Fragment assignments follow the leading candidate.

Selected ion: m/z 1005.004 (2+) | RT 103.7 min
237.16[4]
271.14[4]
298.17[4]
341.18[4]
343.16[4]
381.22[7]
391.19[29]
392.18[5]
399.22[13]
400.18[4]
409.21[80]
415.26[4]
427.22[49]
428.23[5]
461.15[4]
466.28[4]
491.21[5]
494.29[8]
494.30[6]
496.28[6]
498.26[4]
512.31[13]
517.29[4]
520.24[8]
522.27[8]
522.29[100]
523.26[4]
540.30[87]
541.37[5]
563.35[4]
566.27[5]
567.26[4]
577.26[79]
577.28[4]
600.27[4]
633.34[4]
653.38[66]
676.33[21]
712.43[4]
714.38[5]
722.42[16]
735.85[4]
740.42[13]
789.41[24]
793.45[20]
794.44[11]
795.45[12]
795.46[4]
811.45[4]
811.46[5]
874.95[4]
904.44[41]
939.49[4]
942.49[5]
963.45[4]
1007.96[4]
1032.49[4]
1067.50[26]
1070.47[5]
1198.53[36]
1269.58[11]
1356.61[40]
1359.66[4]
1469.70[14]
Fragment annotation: [(391.19, "y3 +TDR"), (520.24, "y4 +E"), (577.26, "y5 +G"), (676.33, "y6 +V"), (789.41, "y7 +L"), (904.44, "y8 +D"), (1067.50, "y9 +Y"), (1198.53, "y10 +M"), (1269.58, "y11 +A"), (1356.61, "y12 +S"), (1469.70, "y13 +I"), (427.22, "b4"), (540.30, "b5 +L"), (653.38, "b6 +I"), (740.42, "b7 +S"), (811.46, "b8 +A"), (942.49, "b9 +M"), (409.21, "b4-H2O"), (522.29, "b5-H2O"), (722.42, "b7-H2O"), (793.45, "b8-H2O"), (298.17, "a3"), (399.22, "a4"), (512.31, "a5"), (712.43, "a7"), (392.18, "YDL internal"), (415.26, "TLIS internal")]
Best hit: [Glu->pyro-Glu]-ELTTLISAMYDLVGETDR (75%)

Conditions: Taxonomy: Adineta vaga. Sample conditions: material: whole animal soluble protein extract. Proteins were proteolysed with trypsin. MS used: timsTOF Pro.